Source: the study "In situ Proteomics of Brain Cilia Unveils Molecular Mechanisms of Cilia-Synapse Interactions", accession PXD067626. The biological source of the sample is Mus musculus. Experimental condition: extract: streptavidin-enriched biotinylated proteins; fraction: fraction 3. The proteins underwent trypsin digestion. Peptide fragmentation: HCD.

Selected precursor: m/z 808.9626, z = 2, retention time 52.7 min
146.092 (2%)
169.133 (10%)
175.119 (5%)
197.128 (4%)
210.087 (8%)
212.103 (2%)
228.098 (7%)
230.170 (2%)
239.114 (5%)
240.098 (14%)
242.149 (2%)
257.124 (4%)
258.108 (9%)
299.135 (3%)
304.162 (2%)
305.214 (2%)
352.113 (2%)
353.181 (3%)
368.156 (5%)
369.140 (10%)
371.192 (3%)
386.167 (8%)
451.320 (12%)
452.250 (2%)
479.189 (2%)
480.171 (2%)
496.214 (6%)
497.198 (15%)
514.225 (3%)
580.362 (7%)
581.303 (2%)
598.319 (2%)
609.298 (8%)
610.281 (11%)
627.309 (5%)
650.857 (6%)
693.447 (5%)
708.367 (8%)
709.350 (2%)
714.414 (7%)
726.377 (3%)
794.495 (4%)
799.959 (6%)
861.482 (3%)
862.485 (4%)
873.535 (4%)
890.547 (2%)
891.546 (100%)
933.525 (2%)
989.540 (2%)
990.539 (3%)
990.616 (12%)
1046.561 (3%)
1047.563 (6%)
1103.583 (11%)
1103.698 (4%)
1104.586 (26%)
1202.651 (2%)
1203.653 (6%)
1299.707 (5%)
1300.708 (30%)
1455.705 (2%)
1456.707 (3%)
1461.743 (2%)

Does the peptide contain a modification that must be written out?
The answer is yes: a TMTpro tag on K11.

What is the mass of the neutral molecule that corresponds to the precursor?
1615.911 Da [(m/z − 1.00728) × 2].

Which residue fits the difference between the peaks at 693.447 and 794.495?
The residue matching the gap of 101.048 is threonine (T), residue mass 101.048.

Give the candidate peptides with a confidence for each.
QQEQLVPTLEK[TMTpro], 99%

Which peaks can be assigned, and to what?
int VP-CO at 169.133, int VP at 197.128, b2-H2O at 239.114, b2-NH3 at 240.098, int QL at 242.149, b2 at 257.124, int QE at 258.108, tag ion at 305.214, int EQL-H2O at 353.181, b3-H2O at 368.156, b3-NH3 at 369.140, int EQL at 371.192, b3 at 386.167, y1 at 451.320, b4-H2O at 496.214, b4-NH3 at 497.198, b4 at 514.225, y2 at 580.362, b5-H2O at 609.298, b5-NH3 at 610.281, b5 at 627.309, y3 at 693.447, b6-H2O at 708.367, b6-NH3 at 709.350, b6 at 726.377, y4 at 794.495, p-H2O++ at 799.959, y5-H2O at 873.535, y5 at 891.546, y6 at 990.616, y7 at 1103.698

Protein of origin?
Fatty acid synthase (Fasn, P19096), residues 1107 to 1117.

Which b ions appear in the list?
b2, b3, b4, b5 and b6.

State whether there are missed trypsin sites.
No.

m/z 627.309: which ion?
What appears at m/z 627.309 is b5, namely the first 5 residues (QQEQL), charge 1+.